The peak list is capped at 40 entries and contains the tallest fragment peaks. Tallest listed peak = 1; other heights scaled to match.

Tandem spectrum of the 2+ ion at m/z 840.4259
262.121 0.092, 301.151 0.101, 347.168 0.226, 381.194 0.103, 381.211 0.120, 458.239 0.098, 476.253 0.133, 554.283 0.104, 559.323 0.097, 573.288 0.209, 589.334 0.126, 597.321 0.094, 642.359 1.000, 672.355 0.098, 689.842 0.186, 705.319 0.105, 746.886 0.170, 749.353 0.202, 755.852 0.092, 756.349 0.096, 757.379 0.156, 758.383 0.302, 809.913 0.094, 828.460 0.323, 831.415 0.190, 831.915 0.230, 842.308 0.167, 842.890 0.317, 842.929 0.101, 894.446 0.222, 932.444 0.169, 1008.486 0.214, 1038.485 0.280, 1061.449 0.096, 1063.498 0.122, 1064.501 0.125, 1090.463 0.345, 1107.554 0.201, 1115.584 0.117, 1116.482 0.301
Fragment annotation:
* 347.168 = y3+
* 554.283 = y10++
* 573.288 = b6+
* 642.359 = y6+
* 672.355 = b7+
* 689.842 = y13++
* 757.379 = y7+
* 831.415 = prec-H2O++
* 831.915 = prec-NH3++
* 894.446 = y8+
* 1008.486 = y9+
* 1038.485 = b10+
* 1107.554 = y10+
Likeliest peptide: TSIGDVVNHDPVVGDR
Estimated probability: 90%
Chemical formula: C70H114N22O26
Theoretical neutral mass: 1678.8275 Da
Mass error: +5.8 ppm
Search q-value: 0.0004
Observed mass: 1678.837 Da
Termini: one end was not made by the enzyme

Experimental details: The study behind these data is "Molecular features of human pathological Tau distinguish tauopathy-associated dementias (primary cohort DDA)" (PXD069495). organism=Homo sapiens. Recorded for this sample: material: cerebral cortex; clinical group: chronic traumatic encephalopathy; extract: sarkosyl-insoluble fraction. Cleavage enzyme: trypsin. Note that the instrument was timsTOF Pro.